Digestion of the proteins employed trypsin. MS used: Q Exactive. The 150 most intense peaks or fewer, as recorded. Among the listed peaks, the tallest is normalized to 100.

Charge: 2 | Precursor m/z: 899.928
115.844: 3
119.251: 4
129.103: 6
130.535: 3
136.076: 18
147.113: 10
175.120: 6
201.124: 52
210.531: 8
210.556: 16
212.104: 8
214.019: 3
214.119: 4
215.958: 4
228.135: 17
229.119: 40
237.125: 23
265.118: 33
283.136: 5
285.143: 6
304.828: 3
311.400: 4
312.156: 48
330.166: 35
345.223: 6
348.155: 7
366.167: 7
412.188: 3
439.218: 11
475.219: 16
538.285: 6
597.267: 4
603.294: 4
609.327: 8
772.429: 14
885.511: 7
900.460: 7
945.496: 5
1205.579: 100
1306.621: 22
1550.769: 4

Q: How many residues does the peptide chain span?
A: The peptide has 16 residues.

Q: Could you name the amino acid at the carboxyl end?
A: Residue: lysine (K).

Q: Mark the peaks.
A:
y1 +K: 147.11
y3 +YE: 439.22
y4 +V: 538.29
y5 +A: 609.33
y11: 1205.58
y11(2+): 603.29
y12 +T: 1306.62
b2 +DI: 229.12
b3 +T: 330.17
y1-18: 129.10
b3-18: 312.16
b4-18: 475.22
a2: 201.12
int PN: 212.10
int TY-28: 237.13
int TY: 265.12
int TYT-18: 348.16
int TYT: 366.17
int PNAENA: 597.27
Imm-Y: 136.08

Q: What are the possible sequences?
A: DITYTPNAENAAVYEK
Match confidence: 99%
Could also be: -

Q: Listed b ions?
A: b2 and b3.

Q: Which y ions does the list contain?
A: y1, y3, y4, y5, y11 and y12.

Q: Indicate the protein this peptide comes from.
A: Ribulokinase (araB, P94524), residues 508 to 523.

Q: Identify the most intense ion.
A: Assignment for m/z 1205.579: y11, i.e. the last 11 residues (PNAENAAVYEK), charge 1+.